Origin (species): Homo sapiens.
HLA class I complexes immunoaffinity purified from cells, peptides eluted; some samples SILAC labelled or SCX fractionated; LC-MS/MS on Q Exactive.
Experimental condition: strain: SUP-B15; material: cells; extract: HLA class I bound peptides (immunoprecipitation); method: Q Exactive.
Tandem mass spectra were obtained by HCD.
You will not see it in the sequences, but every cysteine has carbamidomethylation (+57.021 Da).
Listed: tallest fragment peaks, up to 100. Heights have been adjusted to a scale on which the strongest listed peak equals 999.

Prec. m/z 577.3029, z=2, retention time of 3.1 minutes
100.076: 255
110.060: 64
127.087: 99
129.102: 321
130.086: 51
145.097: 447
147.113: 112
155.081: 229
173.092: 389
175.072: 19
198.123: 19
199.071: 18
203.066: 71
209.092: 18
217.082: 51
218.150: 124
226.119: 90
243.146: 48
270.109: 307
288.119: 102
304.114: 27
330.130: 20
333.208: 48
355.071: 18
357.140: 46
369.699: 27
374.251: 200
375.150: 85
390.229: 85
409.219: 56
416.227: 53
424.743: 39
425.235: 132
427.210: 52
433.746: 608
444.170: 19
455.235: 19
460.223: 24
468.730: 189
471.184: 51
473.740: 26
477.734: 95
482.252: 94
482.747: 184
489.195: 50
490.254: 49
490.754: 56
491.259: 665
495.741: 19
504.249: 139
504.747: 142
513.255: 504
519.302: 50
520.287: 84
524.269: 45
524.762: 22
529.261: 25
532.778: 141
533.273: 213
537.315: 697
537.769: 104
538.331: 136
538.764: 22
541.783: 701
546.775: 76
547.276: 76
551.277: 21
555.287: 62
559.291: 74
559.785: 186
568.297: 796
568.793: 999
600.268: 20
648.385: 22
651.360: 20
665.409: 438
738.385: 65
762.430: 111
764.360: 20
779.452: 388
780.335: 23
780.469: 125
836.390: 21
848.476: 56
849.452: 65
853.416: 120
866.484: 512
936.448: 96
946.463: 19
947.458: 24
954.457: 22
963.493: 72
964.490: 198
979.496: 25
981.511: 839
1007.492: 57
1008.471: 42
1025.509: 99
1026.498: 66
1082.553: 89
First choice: ATDSNKYRAK (prob. 99%)
Modified residues: none | Formula: C48H80N16O17 | Calculated mass: 1152.5887 Da | Matched intensity: 79% | Backbone bonds with an ion: 9 of 9 | From protein: Interferon-related developmental regulator 2 (IFRD2, Q12894) | Location: 314-323 | Organism: Homo sapiens | Observed mass: 1152.591 Da
Peak identities: y1 = 147.113 | y2 = 218.150 | y3 = 374.251 | y4 = 537.315 | y5 = 665.409 | y5^2 = 333.208 | y6 = 779.452 | y6^2 = 390.229 | y7 = 866.484 | y7^2 = 433.746 | y8 = 981.511 | y8^2 = 491.259 | y9 = 1082.553 | y9^2 = 541.783 | b2 = 173.092 | b3 = 288.119 | b4 = 375.150 | b5 = 489.195 | b8 = 936.448 | b8^2 = 468.730 | b9 = 1007.492 | b9^2 = 504.249 | y1-H2O = 129.102 | y1-NH3 = 130.086 | y4-H2O = 519.302 | y4-NH3 = 520.287 | y5-NH3 = 648.385 | y6-NH3 = 762.430 | y7-H2O = 848.476 | y7-NH3 = 849.452 | y7-H2O^2 = 424.743 | y7-NH3^2 = 425.235 | y8-H2O = 963.493 | y8-NH3 = 964.490 | y8-H2O^2 = 482.252 | y8-NH3^2 = 482.747 | y9-H2O^2 = 532.778 | y9-NH3^2 = 533.273 | b2-H2O = 155.081 | b3-H2O = 270.109 | b4-H2O = 357.140 | b5-H2O = 471.184 | b6-NH3 = 600.268 | a2 = 145.097 | a9 = 979.496 | prec-H2O^2 = 568.297 | prec-NH3^2 = 568.793 | int DS-CO = 175.072 | int TD-H2O = 199.071 | int DS = 203.066 | int TD = 217.082 | int NK = 243.146 | int TDS = 304.114 | b9^2 13C = 504.747